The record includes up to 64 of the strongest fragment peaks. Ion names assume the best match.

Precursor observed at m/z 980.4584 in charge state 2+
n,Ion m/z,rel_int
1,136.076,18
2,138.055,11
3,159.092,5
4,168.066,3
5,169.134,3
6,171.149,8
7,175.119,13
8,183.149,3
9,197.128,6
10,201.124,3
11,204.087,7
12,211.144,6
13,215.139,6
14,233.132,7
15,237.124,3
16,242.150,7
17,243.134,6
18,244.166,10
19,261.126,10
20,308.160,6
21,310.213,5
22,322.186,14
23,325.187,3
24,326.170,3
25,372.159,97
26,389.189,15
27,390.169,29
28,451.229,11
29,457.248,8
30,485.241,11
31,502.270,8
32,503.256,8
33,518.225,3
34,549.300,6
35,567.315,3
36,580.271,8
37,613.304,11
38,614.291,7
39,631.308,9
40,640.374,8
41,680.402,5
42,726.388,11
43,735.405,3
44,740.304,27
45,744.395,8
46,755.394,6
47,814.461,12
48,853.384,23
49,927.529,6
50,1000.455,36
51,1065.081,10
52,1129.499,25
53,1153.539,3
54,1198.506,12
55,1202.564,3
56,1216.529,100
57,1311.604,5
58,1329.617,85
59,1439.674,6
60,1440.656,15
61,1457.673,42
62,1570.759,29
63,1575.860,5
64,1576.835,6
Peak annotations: y1 = 175.119 | y2 = 322.186 | y3 = 451.229 | y4 = 580.271 | y5 = 740.304 | y6 = 853.384 | y7 = 1000.455 | y8 = 1129.499 | y9 = 1216.529 | y10 = 1329.617 | y11 = 1457.673 | y12 = 1570.759 | b2 = 243.134 | b3 = 390.169 | b4 = 503.256 | b5 = 631.308 | b6 = 744.395 | y10-H2O = 1311.604 | y11-H2O = 1439.674 | y11-NH3 = 1440.656 | b3-CH4SO = 326.170 | b3-H2O = 372.159 | b4-H2O = 485.241 | b5-CH4SO = 567.315 | b5-H2O = 613.304 | b5-NH3 = 614.291 | b6-CH4SO = 680.402 | b6-H2O = 726.388 | a2 = 215.139 | internal LS = 201.124 | internal LM[+15.9949]-CO = 233.132 | internal LQ = 242.150 | internal LM[+15.9949] = 261.126 | internal LM[+15.9949]LQ = 502.270
Interpretation: ELM[+15.9949]LQLSEFLC[+57.0215]EEFR
ID confidence: 90%
Chemical formula: C86H134N20O28S2; Backbone bonds with an ion: 13 of 14; Precursor neutral mass: 1958.902 Da

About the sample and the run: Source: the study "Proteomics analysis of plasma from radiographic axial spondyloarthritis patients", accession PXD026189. Species sampled: Homo sapiens. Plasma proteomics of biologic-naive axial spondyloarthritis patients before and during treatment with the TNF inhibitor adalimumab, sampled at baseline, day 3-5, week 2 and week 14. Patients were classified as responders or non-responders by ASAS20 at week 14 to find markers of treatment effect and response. Sample details: material: depleted plasma; treatment: adalimumab; clinical group: axial spondyloarthritis, non-responder. Digest: trypsin. Acquired on Q Exactive HF.